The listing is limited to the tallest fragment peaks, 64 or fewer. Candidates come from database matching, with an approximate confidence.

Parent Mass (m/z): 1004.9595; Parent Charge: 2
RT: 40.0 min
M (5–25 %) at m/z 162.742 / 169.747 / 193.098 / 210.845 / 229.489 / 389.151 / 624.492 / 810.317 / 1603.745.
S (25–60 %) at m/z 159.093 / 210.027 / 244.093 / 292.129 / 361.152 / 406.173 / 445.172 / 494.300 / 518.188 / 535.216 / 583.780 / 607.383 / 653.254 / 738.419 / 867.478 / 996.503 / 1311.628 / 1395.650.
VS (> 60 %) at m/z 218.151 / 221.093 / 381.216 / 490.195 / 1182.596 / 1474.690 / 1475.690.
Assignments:
  218.151 y(2)
  381.216 y(3)
  494.300 y(4)
  607.383 y(5)
  738.419 y(6)
  867.478 y(7)
  996.503 y(8)
  1182.596 y(9)
  1311.628 y(10)
  1474.690 y(11)
  1603.745 y(12)
  221.093 b(2)
  292.129 b(3)
  406.173 b(4)
  535.216 b(5)
  389.151 b(4)-NH3
  518.188 b(5)-NH3
  193.098 a(2)
  244.093 internal NE
  445.172 internal EWE
  159.093 W immonium
  1475.690 y(11) isotope
Best candidate: YGANEYEWEEMLLYAK (confidence 99%)
Modifications: none; Monoisotopic mass: 2007.8924 Da; Intensity explained: 74%; Backbone bonds with an ion: 13 of 15; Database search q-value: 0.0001; Neutral mass: 2007.904 Da

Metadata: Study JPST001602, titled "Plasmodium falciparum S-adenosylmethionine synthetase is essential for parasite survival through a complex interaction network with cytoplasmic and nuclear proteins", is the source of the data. Sample conditions: organism: Plasmodium falciparum; strain: NF54; extract: streptavidin pull-down of biotinylated proteins; method: nanoLC-MS/MS Orbitrap Exploris 480 DDA positive mode. Protein cleavage by trypsin. Fragmentation was carried out by HCD.